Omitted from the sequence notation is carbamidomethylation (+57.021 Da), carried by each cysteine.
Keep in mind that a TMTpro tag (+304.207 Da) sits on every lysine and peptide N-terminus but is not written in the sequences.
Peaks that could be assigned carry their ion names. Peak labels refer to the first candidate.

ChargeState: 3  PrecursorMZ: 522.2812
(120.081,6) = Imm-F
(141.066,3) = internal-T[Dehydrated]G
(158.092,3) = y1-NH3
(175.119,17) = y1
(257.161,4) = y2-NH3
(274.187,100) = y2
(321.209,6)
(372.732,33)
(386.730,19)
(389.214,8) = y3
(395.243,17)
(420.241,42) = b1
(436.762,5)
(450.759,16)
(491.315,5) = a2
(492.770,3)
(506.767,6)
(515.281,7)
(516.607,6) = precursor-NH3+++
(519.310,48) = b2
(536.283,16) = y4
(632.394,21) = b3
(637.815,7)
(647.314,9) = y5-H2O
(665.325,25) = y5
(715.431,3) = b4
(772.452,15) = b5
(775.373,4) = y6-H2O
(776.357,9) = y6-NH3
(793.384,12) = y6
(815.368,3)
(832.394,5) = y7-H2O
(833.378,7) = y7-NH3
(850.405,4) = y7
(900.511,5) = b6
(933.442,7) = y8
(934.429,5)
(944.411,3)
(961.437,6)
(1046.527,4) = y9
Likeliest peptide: DVLT[Dehydrated]GQEFDVR 0.90
Formula: C63[13C]7H110N16[15N]2O22
Calculated monoisotopic mass: 1563.8218 Da
Intensity explained: 74%
Cleavages seen: 10 of 10
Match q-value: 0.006
Species: Mus musculus
Measured neutral mass: 1563.822 Da
Order not fixed by the main ion series: none

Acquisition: The specimen is from Mus musculus. Recorded for this sample: extract: streptavidin-enriched biotinylated proteins; fraction: fraction 3. enzyme=trypsin. Fragmentation mode: HCD.